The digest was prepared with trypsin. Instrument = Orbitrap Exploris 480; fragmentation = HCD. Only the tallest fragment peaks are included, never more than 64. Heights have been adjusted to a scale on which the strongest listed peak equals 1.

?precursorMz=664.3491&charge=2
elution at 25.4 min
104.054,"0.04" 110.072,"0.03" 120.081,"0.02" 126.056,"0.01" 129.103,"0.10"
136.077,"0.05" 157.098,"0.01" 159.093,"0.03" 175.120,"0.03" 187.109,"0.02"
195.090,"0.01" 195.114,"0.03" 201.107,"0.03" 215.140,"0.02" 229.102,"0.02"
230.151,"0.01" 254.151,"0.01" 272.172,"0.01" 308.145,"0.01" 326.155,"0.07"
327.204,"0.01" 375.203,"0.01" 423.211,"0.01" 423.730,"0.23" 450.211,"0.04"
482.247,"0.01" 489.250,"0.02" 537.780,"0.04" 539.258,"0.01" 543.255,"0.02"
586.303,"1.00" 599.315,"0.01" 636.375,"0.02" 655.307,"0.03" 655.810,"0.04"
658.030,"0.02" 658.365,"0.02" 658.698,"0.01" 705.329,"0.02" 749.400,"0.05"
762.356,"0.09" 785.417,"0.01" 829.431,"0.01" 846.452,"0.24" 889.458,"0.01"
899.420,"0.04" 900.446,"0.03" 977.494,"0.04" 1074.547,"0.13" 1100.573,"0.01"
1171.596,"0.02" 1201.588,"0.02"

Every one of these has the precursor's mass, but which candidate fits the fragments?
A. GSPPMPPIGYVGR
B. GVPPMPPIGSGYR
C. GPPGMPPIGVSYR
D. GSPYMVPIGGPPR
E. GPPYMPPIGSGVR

B.

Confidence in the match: 0.99
Annotated peaks:
175.120 y1
539.258 y5
749.400 y7
375.203 y7^2
423.730 y8^2
977.494 y9
489.250 y9^2
1074.547 y10
537.780 y10^2
1171.596 y11
586.303 y11^2
157.098 b2
254.151 b3
482.247 b5
846.452 b9
829.431 y8-NH3
129.103 a2
195.114 int(PP)
201.107 int(PM-CO)
229.102 int(PM)
326.155 int(PPM)
423.211 int(PPMP)
104.054 imm(M)
136.077 imm(Y)